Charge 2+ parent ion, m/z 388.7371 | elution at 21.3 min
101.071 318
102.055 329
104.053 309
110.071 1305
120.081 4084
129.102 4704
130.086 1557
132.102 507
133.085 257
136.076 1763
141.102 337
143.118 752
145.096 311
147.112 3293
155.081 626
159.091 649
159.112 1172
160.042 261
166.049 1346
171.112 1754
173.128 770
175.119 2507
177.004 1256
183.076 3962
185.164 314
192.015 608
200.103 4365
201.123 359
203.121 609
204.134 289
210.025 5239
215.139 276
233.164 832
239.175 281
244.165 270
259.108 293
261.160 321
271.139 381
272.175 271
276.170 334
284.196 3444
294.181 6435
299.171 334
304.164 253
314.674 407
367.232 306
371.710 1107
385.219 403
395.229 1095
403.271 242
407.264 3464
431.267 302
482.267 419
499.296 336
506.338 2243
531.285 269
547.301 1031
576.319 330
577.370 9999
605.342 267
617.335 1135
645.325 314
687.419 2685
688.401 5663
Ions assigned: 147.112 [y1 +K]; 294.181 [y2 +F]; 407.264 [y3 +L]; 506.338 [y4 +V]; 577.370 [y5 +A]; 200.103 [b2 +AQ]; 271.139 [b3 +A]; 129.102 [y1-H2O]; 130.086 [y1-NH3]; 276.170 [y2-H2O]; 688.401 [y6-NH3]; 183.076 [b2-NH3]; 143.118 [internal-AV-CO]; 171.112 [internal-AV]; 233.164 [internal-LF-CO]; 261.160 [internal-LF]; 284.196 [internal-AVL]; 299.171 [internal-QAV]; 431.267 [internal-AVLF]; 101.071 [immonium Q]; 120.081 [immonium F]
Rank 1: AQAVLFK - 0.99
Mods: none
Chemical formula: C37H61N9O9
Theoretical neutral mass: 775.4592 Da
Mass error: +0.5 ppm
Backbone bonds with an ion: 5 of 6
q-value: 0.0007
Organism: Acanthamoeba castellanii

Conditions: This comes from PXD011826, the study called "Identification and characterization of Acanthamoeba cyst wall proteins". Source organism: Acanthamoeba castellanii str. Neff. The sample: strain: Neff; material: purified mature cyst walls. Proteolysis: trypsin.